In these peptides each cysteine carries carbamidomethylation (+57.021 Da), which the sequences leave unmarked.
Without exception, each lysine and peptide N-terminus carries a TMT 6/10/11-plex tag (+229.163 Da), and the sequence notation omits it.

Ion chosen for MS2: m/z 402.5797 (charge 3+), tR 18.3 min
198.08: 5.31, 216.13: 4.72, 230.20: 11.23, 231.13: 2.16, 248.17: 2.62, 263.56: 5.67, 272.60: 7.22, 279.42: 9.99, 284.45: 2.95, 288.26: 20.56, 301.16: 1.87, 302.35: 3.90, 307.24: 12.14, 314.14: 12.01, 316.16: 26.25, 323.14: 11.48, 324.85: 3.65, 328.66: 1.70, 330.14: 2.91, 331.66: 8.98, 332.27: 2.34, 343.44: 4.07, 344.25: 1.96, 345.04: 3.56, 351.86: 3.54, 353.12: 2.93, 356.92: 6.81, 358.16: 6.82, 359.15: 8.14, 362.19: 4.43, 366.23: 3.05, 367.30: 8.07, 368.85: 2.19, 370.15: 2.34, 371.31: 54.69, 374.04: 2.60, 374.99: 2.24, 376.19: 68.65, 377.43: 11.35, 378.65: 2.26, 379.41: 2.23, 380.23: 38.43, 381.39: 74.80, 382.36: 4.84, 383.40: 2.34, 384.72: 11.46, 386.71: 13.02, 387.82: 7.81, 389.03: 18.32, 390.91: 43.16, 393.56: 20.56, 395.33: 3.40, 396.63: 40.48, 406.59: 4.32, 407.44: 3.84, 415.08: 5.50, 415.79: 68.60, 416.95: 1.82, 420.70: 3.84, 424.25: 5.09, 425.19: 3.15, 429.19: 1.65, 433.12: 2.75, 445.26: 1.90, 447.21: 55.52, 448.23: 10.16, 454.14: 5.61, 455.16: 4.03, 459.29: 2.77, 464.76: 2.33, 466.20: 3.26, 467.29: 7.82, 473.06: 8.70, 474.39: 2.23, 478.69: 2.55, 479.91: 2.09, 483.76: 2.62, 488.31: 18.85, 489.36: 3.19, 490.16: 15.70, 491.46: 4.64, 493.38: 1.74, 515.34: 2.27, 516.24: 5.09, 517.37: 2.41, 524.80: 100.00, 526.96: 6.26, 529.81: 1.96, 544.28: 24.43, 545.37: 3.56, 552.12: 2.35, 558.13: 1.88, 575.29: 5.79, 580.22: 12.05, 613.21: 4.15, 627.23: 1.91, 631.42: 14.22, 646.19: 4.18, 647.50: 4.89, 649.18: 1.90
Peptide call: AATASQAK (confidence 99%)
Calculated monoisotopic mass: 1204.7181 Da
Precursor mass error: -0.7 ppm
Neutral mass: 1204.717 Da
Order taken from the database: A1-T3
Ions assigned: y1+ (376.19); y2+ (447.21); y3+ (575.29); y3++ (288.26); y4++ (331.66); y5++ (367.30); b3+ (473.06); b4+ (544.28); b5+ (631.42); b5++ (316.16); b6++ (380.23); b7++ (415.79); b5-H2O++ (307.24); b6-H2O++ (371.31); precursor-H2O+++ (396.63); y2+ iso1 (448.23); b4+ iso1 (545.37)

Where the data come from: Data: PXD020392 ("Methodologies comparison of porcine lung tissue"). Sample species: Sus scrofa domesticus. Sample details: material: lung tissue; tmt mix: control and hydrogen sulfide inhalation lung samples; fraction: fraction 4. Cleaved with trypsin. Run on Orbitrap Fusion Lumos, fragmented with CID. Expect fragment mass errors of up to 0.5 m/z.